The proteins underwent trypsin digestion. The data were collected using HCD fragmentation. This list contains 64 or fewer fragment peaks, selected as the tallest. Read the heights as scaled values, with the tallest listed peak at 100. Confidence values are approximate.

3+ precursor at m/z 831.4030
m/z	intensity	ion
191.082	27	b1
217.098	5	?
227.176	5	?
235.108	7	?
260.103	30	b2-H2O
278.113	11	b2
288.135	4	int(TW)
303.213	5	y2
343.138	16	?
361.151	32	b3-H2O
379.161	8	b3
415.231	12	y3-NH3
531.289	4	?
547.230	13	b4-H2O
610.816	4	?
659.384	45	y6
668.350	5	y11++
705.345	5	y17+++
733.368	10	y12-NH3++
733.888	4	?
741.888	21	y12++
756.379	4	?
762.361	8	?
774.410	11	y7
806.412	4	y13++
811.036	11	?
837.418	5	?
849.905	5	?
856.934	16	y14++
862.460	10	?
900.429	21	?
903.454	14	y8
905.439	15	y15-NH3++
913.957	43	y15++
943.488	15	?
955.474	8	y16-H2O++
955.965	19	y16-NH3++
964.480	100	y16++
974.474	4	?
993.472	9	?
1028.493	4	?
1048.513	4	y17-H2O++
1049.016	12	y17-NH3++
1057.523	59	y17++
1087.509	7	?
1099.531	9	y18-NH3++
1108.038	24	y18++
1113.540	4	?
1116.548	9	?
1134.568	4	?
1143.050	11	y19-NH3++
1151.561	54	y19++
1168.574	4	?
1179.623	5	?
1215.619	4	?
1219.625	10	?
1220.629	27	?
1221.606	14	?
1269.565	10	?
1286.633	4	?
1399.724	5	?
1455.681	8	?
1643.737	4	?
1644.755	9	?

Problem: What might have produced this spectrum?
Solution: [Carbamyl]-FSTWTNTEFRYLEDGGLERK
Confidence: 99%